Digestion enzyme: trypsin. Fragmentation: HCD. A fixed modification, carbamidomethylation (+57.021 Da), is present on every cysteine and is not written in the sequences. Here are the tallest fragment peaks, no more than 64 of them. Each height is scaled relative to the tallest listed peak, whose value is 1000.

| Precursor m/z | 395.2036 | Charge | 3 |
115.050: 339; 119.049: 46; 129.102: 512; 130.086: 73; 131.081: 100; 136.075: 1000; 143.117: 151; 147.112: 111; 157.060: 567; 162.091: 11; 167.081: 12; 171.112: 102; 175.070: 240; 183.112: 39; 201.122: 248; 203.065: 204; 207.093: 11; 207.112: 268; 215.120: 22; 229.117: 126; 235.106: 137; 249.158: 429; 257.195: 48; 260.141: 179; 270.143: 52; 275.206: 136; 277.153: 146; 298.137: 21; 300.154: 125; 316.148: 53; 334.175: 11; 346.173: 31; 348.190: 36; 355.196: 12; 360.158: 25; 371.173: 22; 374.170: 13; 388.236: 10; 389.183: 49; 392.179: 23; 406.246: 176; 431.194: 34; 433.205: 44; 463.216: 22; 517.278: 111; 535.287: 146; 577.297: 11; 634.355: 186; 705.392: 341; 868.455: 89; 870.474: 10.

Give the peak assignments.
y1 +K at 147.11, y2 +K at 275.21, y3 +M at 406.25, y4 +E at 535.29, y5 +V at 634.36, y6 +A at 705.39, y7 +Y at 868.46, b2 +SD at 203.07, b3 +L at 316.15, y1-H2O at 129.10, y1-NH3 at 130.09, y2-H2O at 257.20, y3-H2O at 388.24, y4-H2O at 517.28, b3-H2O at 298.14, a2 at 175.07, int. AV-CO at 143.12, int. AV at 171.11, int. DL-CO at 201.12, int. YA-CO at 207.11, int. DL at 229.12, int. YA at 235.11, int. LY-CO at 249.16, int. MK at 260.14, int. LY at 277.15, int. AVE at 300.15, int. YAV at 334.18, int. LYA at 348.19, int. VEM at 360.16, int. EMK-H2O at 371.17, int. EMK at 389.18, int. DLY at 392.18, int. AVEM at 431.19, int. DLYA at 463.22, Imm-Y at 136.08

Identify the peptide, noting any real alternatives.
{"SDLYAVEMKK": "near certain"}

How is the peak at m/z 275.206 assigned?
The signal at m/z 275.206 corresponds to y2, namely the last 2 residues (KK), charge 1+.

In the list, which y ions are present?
y1, y2, y3, y4, y5, y6 and y7.

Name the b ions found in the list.
b2 and b3.

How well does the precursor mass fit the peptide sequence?
Compared with the calculated m/z (395.2058), the error amounts to -5.5 ppm.